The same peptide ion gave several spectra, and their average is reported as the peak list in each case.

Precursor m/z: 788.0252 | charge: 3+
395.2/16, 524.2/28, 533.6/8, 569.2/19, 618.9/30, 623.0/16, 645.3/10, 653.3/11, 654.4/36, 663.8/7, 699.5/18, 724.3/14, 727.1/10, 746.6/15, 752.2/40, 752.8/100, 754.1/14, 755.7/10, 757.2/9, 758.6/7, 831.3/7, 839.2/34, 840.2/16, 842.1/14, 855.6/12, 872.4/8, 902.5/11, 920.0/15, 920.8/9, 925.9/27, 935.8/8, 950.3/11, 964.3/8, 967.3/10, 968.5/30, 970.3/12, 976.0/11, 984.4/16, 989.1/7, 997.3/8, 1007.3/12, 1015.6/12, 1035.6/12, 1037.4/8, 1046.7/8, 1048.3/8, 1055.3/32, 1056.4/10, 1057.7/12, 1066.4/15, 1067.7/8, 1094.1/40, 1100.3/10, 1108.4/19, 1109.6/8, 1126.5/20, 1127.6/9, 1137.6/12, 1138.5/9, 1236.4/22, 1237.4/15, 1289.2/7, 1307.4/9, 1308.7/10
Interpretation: TFNM(ox)GIGMVVAVASEDAEETM(ox)K
Confidence: 70%
Runners-up: TFNMGIGM(ox)VVAVASEDAEETM(ox)K 30%
Species: Schizosaccharomyces pombe
Annotation for the first candidate:
m/z 395.2: y3
m/z 524.2: y4
m/z 653.3: y5
m/z 724.3: y6
m/z 839.2: y7
m/z 968.5: y8
m/z 1055.3: y9
m/z 1126.5: y10
m/z 842.1: y16(2+)
m/z 1057.7: y20(2+)
m/z 967.3: b9
m/z 1066.4: b10
m/z 1137.6: b11
m/z 569.2: b11(2+)
m/z 1236.4: b12
m/z 618.9: b12(2+)
m/z 1307.4: b13
m/z 654.4: b13(2+)
m/z 855.6: b17(2+)
m/z 920.0: b18(2+)
m/z 984.4: b19(2+)
m/z 1037.4: y9-18
m/z 645.3: b13-18(2+)
m/z 950.3: b9-17 or y8-18
m/z 1108.4: b21(2+) or y10-18
m/z 840.2: y7+i
m/z 1056.4: y9+i
m/z 1127.6: y10+i
m/z 1138.5: b11+i
m/z 1237.4: b12+i

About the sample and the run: organism=Schizosaccharomyces pombe. The spectra were recorded with CID fragmentation. Fragment tolerance: 0.5 m/z.